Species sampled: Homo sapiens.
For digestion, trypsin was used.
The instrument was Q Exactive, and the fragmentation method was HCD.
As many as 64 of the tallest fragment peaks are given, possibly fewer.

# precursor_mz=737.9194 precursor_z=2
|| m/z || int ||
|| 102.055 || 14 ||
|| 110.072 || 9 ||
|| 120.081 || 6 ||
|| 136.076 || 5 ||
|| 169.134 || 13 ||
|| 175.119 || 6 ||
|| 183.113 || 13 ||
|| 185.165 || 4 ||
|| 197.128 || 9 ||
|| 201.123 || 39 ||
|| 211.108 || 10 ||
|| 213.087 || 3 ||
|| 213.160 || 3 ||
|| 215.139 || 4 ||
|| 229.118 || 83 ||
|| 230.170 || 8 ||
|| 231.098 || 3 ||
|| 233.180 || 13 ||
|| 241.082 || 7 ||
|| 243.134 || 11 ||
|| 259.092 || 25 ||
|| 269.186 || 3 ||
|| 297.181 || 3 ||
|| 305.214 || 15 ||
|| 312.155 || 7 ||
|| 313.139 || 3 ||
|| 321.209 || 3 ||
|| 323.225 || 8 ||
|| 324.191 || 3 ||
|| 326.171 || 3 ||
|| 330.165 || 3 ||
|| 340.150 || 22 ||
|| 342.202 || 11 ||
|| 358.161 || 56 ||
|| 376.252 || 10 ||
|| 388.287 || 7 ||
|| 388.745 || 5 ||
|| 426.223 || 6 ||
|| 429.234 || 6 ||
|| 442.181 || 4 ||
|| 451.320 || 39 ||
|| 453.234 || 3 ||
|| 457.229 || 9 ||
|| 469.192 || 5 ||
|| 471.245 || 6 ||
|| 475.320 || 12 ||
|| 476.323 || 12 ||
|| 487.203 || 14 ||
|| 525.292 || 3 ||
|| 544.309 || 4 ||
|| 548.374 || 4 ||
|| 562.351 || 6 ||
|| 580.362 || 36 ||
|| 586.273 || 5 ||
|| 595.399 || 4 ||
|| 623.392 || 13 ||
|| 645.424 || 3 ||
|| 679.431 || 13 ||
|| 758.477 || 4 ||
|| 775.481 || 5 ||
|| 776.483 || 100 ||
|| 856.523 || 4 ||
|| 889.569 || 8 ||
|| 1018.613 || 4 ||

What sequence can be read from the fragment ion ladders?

Precursor: m/z 737.9194; charge: 2+; neutral mass: 1473.824 Da.

y ladder, read from the C-terminal end, beginning with water plus a proton (19.018):
y1 451.320: +432.302 = K(+304.21)
y2 580.362: +129.042 = E
y3 679.431: +99.069 = V
y4 776.483: +97.052 = P
y5 889.569: +113.086 = L/I
y6 1018.613: +129.044 = E
What is left from the last y ion to MH+: 456.22 = a gap, not read here

From a start of one proton (1.007), the b ions read from the N-terminal end:
b2 229.118: +228.111 = a gap (could be D + L/I, or E + V, or M + P, in either order)
b3 358.161: +129.043 = E
b4 457.229: +99.068 = V
b5 586.273: +129.044 = E

Partial sequence: <gap 228.111>EVELPVEK(tmtpro). Mass does not tell L from I, so L stands for either.

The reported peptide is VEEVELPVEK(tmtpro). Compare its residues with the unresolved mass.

- VE: calculated 228.111, observed 228.111
Peptide mass: 1473.825 Da (calculated).

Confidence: 99%
Assigned peaks: 102.055 -> Imm-E | 169.134 -> int. PV-CO | 197.128 -> int. PV | 201.123 -> a2 | 211.108 -> b2-H2O | 215.139 -> int. EL-CO | 229.118 -> b2 | 231.098 -> int. EE-CO | 241.082 -> int. EE-H2O | 243.134 -> int. EL | 259.092 -> int. EE | 305.214 -> whole tag | 324.191 -> int. VEL-H2O | 326.171 -> int. PVE | 330.165 -> a3 | 340.150 -> b3-H2O | 342.202 -> int. VEL | 358.161 -> b3 | 429.234 -> a4 | 451.320 -> y1 | 457.229 -> b4 | 471.245 -> int. EVEL | 487.203 -> int. EEVE | 562.351 -> y2-H2O | 580.362 -> y2 | 586.273 -> b5 | 679.431 -> y3 | 758.477 -> y4-H2O | 776.483 -> y4 | 889.569 -> y5 | 1018.613 -> y6